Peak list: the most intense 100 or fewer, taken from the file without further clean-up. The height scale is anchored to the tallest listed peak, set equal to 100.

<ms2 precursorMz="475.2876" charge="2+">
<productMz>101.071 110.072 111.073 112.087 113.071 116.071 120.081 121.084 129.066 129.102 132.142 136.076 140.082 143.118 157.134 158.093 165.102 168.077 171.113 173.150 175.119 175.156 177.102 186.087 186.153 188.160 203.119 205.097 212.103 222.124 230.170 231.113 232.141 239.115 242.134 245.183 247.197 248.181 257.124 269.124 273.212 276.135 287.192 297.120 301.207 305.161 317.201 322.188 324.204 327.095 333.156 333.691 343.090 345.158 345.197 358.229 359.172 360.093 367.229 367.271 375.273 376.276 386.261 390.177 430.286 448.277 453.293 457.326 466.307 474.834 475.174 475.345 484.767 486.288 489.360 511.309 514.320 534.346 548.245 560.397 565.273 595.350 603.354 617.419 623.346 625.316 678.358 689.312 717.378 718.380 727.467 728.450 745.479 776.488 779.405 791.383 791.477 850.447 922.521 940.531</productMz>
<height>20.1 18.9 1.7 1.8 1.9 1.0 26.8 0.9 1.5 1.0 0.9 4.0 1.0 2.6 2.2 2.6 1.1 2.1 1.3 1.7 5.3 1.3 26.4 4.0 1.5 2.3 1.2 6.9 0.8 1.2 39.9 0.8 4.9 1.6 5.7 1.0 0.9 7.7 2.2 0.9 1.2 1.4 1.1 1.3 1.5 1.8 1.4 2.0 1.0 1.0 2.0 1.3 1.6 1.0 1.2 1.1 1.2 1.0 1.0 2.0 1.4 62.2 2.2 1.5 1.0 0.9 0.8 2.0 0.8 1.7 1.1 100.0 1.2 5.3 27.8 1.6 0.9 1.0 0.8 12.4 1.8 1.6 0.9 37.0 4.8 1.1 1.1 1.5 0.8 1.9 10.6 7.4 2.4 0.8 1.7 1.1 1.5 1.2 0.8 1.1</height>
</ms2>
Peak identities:
mz,ion
101.07,imm(Q)
120.08,imm(F)
121.08,imm(F) isotope
129.07,int(GA)
158.09,int(QG-CO)
177.10,a2
186.09,int(QG)
205.10,b2
230.17,whole tag
257.12,int(QGA)
276.14,int(FQ)
305.16,a3
333.16,b3
376.28,y1
390.18,b4
489.36,y2
560.40,y3
617.42,y4
728.45,y5-NH3
745.48,y5
Hits:
  GFQGAIK[+229.1629], 95%
Modified residues: a TMT 6/10/11-plex tag on K7; Mass error: +1.1 ppm; Intensity explained: 53%; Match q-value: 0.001; Taxon: Staphylococcus aureus; Residues whose order the peaks leave open: G1-F2

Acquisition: The biological source of the sample is Staphylococcus aureus. Two-dimensional thermal proteome profiling (temperature and ticagrelor concentration) was used to find proteins whose stability or abundance changes when Staphylococcus aureus lysate or live cells are exposed to the antiplatelet drug ticagrelor. This was part of a study of drug combinations in Gram-positive bacteria, where ticagrelor synergised with cationic antibiotics. Digest: trypsin. Spectra from Q Exactive.